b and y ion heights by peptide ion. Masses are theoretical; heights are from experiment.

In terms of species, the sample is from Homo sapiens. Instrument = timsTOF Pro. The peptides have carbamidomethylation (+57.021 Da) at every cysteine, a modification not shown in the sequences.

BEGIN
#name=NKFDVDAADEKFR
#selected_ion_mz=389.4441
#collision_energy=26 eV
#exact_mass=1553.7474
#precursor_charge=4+
#M/Z,RA [%],ion
322.187,45,y2
383.198,65,y6^2
390.214,33,b3
418.717,40,y7^2
450.282,55,y3
476.230,71,y8^2
505.241,41,b4
579.325,52,y4
604.309,28,b5
694.352,41,y5
765.389,39,y6
836.426,100,y7
951.453,28,y8
END

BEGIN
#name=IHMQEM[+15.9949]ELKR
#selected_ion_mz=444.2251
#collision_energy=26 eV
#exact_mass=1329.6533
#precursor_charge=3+
#M/Z,RA [%],ion
251.150,76,b2
303.214,74,y2
382.191,98,b3
393.667,100,b6^2
416.298,51,y3
510.249,40,b4
540.762,79,y8^2
545.341,71,y4
609.292,52,y9^2
639.292,50,b5
692.376,83,y5
821.419,39,y6
END

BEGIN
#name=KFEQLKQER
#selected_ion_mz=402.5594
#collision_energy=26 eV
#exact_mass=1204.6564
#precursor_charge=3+
#M/Z,RA [%],ion
304.162,25,y2
337.203,11,y5^2
401.233,62,y6^2
405.213,64,b3
432.220,100,y3
465.754,44,y7^2
516.280,38,b8^2
533.272,42,b4
539.288,95,y8^2
560.315,58,y4
646.356,18,b5
673.399,58,y5
801.458,39,y6
930.500,19,y7
END

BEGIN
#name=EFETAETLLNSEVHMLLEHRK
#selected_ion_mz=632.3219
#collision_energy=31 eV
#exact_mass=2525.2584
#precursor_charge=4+
#M/Z,RA [%],ion
277.118,23,b2
303.214,42,y2
406.161,5,b3
440.273,47,y3
507.209,46,b4
532.295,32,y8^2
569.315,28,y4
578.246,27,b5
581.829,55,y9^2
682.399,41,y5
689.867,39,y11^2
707.288,37,b6
746.888,75,y12^2
795.484,32,y6
803.430,100,y13^2
808.336,25,b7
859.972,32,y14^2
910.496,55,y15^2
921.420,27,b8
926.524,27,y7
975.017,33,y16^2
1063.583,18,y8
1162.651,26,y9
1378.726,21,y11
END

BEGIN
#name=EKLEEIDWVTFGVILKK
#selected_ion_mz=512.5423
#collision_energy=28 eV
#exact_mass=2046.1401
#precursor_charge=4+
#M/Z,RA [%],ion
371.229,82,b3
388.292,72,y3
453.295,45,y8^2
500.271,96,b4
501.376,82,y4
502.829,86,y9^2
600.444,64,y5
629.314,100,b5
657.466,99,y6
742.398,41,b6
804.534,59,y7
857.425,73,b7
905.582,50,y8
END